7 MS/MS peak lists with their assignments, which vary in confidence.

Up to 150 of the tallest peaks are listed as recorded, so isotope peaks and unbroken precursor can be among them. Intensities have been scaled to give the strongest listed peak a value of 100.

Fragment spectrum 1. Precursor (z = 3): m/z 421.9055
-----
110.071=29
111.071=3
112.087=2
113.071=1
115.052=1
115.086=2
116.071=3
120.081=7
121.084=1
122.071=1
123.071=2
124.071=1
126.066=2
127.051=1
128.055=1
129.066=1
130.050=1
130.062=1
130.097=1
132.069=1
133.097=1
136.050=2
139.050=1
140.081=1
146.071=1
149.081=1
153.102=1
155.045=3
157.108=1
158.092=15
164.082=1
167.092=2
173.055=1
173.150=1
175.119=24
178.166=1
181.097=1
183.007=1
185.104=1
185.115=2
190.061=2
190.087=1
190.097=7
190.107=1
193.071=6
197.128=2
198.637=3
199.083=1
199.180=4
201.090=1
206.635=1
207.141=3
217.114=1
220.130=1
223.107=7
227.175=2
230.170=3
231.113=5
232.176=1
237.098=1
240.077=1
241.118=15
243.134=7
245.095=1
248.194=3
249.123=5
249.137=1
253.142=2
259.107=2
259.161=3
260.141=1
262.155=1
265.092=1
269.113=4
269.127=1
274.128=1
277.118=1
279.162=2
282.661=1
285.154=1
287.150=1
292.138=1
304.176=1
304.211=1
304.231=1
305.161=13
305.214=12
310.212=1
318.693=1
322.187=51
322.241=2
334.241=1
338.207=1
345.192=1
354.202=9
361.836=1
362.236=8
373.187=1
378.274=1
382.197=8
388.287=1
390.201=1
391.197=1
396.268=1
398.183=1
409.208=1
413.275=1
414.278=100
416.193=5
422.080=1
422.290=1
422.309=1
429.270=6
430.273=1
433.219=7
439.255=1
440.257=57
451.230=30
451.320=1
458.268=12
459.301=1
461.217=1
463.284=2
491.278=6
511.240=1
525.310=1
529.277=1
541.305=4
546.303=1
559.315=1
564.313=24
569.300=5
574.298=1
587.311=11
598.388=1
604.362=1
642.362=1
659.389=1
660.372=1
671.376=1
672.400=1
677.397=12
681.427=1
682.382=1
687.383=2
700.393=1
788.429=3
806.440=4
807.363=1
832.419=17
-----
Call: (tmtpro)-H(ox)ELIEFR, 90%
Mass error: +0.2 ppm
Share of listed intensity explained: 45%
Bonds covered: 6 of 6
Order taken from the database: none
Annotated peaks:
- y1, 175.119
- y2, 322.187
- y3, 451.230
- y4, 564.313
- y4++, 282.661
- y5, 677.397
- y6, 806.440
- b1, 458.268
- b2, 587.311
- b3, 700.393
- y1-H2O, 157.108
- y1-NH3, 158.092
- y2-H2O, 304.176
- y2-NH3, 305.161
- y3-H2O, 433.219
- y3-H2O++, 217.114
- y4-H2O, 546.303
- y5-H2O, 659.389
- y5-NH3, 660.372
- y6-H2O, 788.429
- b2-H2O, 569.300
- b2-H2O++, 285.154
- b3-H2O, 682.382
- a2, 559.315
- a3, 672.400
- int LI-CO, 199.180
- int LI, 227.175
- int EL, 243.134
- int EF-CO, 249.123
- int EF-H2O, 259.107
- int EF, 277.118
- int IEF, 390.201
- immonium H, 110.071
- immonium R-NH3, 112.087
- immonium F, 120.081
- tag ion, 305.214
- immonium F M+1, 121.084

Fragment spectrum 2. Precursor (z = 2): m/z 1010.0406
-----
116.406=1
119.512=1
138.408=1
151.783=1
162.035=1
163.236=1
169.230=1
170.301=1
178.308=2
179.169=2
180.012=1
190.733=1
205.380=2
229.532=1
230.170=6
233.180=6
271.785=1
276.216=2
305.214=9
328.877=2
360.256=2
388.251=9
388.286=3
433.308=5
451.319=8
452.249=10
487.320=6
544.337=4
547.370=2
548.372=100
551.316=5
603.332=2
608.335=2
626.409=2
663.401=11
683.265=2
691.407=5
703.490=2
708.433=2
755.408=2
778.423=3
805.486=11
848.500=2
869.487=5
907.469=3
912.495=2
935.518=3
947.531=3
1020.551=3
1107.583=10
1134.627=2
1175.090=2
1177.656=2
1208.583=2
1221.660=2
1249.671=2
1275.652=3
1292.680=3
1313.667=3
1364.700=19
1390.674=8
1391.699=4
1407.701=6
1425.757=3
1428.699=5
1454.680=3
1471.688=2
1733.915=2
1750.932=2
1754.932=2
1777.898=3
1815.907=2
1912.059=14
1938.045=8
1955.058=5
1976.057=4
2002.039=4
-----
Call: (tmtpro)-M(ox)VGFRSLEDDPK(tmtpro) with an M+1 precursor, 90%
Share of listed intensity explained: 48%
Bonds covered: 11 of 11
Order taken from the database: none
Annotated peaks:
- y1, 451.319
- y2, 548.372
- y3, 663.401
- y4, 778.423
- y5, 907.469
- y6, 1020.551
- y7, 1107.583
- b1, 452.249
- b2, 551.316
- b3, 608.335
- b4, 755.408
- y1-H2O, 433.308
- b2-CH4SO, 487.320
- b3-CH4SO, 544.337
- b4-CH4SO, 691.407
- tag ion, 305.214

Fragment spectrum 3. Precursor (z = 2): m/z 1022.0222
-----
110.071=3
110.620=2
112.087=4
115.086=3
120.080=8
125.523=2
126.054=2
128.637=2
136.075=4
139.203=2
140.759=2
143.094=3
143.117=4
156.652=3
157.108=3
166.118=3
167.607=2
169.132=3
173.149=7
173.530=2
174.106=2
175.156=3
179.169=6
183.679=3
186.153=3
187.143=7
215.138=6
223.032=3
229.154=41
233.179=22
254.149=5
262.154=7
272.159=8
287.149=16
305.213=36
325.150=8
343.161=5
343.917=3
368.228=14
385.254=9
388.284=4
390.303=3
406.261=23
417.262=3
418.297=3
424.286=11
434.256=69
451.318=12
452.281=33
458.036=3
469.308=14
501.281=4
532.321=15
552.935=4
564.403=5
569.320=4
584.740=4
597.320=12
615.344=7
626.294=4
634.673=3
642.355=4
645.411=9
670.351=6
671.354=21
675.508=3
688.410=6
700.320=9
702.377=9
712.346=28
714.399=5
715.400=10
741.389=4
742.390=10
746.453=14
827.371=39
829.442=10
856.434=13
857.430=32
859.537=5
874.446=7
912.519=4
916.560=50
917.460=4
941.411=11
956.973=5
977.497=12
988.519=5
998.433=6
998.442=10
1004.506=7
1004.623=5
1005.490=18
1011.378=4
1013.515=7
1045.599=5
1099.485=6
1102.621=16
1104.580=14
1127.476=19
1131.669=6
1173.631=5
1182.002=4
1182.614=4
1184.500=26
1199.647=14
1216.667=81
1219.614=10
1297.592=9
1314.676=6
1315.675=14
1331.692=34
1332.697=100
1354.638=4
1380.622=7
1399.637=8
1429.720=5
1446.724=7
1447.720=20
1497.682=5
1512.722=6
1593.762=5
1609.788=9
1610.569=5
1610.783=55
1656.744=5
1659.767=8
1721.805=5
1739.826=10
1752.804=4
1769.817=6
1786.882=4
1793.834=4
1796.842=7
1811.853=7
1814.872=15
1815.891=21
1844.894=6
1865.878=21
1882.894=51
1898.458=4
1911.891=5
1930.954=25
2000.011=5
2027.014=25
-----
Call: (tmtpro)-EYDDNGEGITIFRPL, 99%
Mass error: +0.8 ppm
Share of listed intensity explained: 44%
Bonds covered: 13 of 14
Termini: one end was not made by the enzyme
Order taken from the database: P14-L15
Annotated peaks:
- y2, 229.154
- y3, 385.254
- y4, 532.321
- y5, 645.411
- y6, 746.453
- y7, 859.537
- y8, 916.560
- y9, 1045.599
- y10, 1102.621
- y11, 1216.667
- y12, 1331.692
- y13, 1446.724
- y14, 1609.788
- b1, 434.256
- b2, 597.320
- b3, 712.346
- b4, 827.371
- b5, 941.411
- b6, 998.442
- b7, 1127.476
- b8, 1184.500
- b9, 1297.592
- b13, 1814.872
- y3-NH3, 368.228
- y11-NH3, 1199.647
- y12-NH3, 1314.676
- b10-H2O, 1380.622
- a1, 406.261
- a2, 569.320
- a7, 1099.485
- a13, 1786.882
- precursor-NH3++, 1013.515
- int IT-CO, 187.143
- int IT, 215.138
- int GIT-H2O, 254.149
- int GIT, 272.159
- int IFR, 417.262
- immonium R-NH3, 112.087
- immonium F, 120.080
- immonium Y, 136.075
- tag ion, 305.213
- b13 M+1, 1815.891

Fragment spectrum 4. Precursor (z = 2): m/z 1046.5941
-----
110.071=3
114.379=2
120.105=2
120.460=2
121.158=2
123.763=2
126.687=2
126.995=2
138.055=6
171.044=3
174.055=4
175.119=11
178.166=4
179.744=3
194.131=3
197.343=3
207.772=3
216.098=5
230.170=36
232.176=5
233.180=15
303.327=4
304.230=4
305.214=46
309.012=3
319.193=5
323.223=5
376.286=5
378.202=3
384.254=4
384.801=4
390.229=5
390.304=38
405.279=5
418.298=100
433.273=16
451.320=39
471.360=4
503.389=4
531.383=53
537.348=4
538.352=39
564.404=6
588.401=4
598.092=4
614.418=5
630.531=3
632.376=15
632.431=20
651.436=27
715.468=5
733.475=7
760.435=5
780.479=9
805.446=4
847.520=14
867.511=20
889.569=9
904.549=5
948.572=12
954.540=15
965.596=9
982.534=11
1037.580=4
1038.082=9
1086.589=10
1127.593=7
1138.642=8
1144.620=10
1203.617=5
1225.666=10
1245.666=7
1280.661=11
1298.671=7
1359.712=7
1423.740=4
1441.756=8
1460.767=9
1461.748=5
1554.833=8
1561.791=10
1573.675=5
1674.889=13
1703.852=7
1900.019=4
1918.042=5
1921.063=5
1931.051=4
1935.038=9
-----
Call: (tmtpro)-ILTTNTW(kyn)SSELSK(tmtpro), 90%
Mass error: +1.3 ppm
Share of listed intensity explained: 63%
Bonds covered: 12 of 12
Order taken from the database: none
Annotated peaks:
- y1, 451.320
- y2, 538.352
- y3, 651.436
- y4, 780.479
- y5, 867.511
- y6, 954.540
- y7, 1144.620
- y8, 1245.666
- y9, 1359.712
- y10, 1460.767
- y11, 1561.791
- y12, 1674.889
- b1, 418.298
- b2, 531.383
- b3, 632.431
- b4, 733.475
- b5, 847.520
- b6, 948.572
- b7, 1138.642
- b8, 1225.666
- b10, 1441.756
- b11, 1554.833
- y7-NH3, 1127.593
- b3-H2O, 614.418
- b4-H2O, 715.468
- b10-H2O, 1423.740
- a1, 390.304
- a2, 503.389
- precursor-H2O++, 1037.580
- precursor-NH3++, 1038.082
- int TN, 216.098
- tag ion, 305.214

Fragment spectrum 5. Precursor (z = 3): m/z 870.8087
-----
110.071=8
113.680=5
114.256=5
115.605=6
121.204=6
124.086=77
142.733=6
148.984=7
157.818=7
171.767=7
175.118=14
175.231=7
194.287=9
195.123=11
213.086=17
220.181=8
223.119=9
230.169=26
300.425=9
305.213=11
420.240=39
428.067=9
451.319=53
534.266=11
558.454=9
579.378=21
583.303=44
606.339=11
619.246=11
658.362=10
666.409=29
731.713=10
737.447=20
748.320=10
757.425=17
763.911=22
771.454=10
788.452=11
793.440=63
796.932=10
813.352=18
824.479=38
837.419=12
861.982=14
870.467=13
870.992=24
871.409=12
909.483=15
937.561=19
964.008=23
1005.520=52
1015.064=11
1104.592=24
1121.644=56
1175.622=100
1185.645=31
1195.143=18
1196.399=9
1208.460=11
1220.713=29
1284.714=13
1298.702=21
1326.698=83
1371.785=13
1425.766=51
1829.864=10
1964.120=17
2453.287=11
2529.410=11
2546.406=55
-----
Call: unknown

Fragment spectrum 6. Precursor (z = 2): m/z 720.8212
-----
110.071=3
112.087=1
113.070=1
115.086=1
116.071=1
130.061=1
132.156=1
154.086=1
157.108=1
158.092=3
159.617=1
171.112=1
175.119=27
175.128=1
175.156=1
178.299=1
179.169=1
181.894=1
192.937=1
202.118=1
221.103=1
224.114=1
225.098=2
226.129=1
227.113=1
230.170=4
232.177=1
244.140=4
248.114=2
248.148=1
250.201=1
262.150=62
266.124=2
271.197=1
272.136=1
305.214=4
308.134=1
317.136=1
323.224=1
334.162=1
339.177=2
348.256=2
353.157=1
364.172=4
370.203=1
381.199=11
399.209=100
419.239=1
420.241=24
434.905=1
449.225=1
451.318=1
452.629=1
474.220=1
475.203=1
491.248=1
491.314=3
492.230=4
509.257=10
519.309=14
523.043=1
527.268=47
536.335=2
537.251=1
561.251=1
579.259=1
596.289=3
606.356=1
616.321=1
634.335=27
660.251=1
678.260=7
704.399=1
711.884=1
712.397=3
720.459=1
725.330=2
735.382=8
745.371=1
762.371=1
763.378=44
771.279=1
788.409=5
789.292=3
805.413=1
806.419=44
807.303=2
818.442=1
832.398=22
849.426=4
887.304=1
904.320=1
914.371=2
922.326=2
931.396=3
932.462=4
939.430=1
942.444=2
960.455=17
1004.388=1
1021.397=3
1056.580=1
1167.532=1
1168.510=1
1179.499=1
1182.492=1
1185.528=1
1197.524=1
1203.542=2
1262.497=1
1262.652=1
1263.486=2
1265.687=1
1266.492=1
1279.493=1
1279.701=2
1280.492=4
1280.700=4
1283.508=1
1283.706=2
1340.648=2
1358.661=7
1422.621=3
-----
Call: [+304.2071]-DVDEC[+47.9847]QHSR, 40%
Annotated peaks:
- y1, 175.119
- y2, 262.150
- y3, 399.209
- y4, 527.268
- y5, 678.260
- y6, 807.303
- y7, 922.326
- y8, 1021.397
- b1, 420.241
- b2, 519.309
- b3, 634.335
- b4, 763.378
- b5, 914.371
- y1-H2O, 157.108
- y1-NH3, 158.092
- y2-H2O, 244.140
- y3-H2O, 381.199
- y4-H2O, 509.257
- y5-H2O, 660.251
- y6-H2O, 789.292
- y7-H2O, 904.320
- b3-H2O, 616.321
- b4-H2O, 745.371
- a2, 491.314
- a4, 735.382
- int HS, 225.098
- int QH, 266.124
- int QHS, 353.157
- immonium H, 110.071
- immonium R-NH3, 112.087
- tag ion, 305.214

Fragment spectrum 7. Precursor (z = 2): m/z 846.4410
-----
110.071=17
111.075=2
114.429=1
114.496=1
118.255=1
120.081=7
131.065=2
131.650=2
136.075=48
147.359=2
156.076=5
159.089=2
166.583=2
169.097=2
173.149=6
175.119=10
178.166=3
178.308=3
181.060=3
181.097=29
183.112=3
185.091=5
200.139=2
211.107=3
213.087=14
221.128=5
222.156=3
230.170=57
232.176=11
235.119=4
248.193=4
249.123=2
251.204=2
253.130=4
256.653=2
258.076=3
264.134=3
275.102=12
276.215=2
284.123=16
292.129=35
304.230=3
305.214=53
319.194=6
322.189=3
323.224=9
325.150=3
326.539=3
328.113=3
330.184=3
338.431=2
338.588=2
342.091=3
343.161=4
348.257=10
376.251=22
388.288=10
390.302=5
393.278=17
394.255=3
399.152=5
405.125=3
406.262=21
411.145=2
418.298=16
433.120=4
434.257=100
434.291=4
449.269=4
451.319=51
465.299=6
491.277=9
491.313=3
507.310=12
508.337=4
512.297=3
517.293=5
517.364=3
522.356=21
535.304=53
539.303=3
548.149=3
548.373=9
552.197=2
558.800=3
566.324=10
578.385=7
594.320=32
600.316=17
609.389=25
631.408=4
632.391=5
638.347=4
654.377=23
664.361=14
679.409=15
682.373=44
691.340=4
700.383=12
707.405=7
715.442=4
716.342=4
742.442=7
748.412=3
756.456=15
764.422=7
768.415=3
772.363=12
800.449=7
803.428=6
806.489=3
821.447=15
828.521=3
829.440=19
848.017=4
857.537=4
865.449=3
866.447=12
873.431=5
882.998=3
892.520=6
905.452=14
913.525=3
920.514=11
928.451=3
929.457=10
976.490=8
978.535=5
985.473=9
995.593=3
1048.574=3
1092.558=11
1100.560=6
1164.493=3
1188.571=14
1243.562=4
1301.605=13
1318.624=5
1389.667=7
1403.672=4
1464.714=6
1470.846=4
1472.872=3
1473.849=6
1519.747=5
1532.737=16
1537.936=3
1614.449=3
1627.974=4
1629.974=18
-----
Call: [+304.2071]-AW[+31.9898]IGGVGDC[+45.9877]K[+304.2071], 40%
Annotated peaks:
- y1, 451.319
- y2, 600.316
- y4, 772.363
- y6, 928.451
- y7, 985.473
- b1, 376.251
- b2, 594.320
- b3, 707.405
- b4, 764.422
- b5, 821.447
- b6, 920.514
- b8, 1092.558
- y1-NH3, 434.291
- b5-H2O, 803.428
- a1, 348.257
- a2, 566.324
- a3, 679.409
- a6, 892.520
- immonium W, 159.089
- tag ion, 305.214

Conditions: The sample was taken from Mus musculus. Enzymatic digestion was performed using trypsin. The peptides were measured on Orbitrap Fusion Lumos.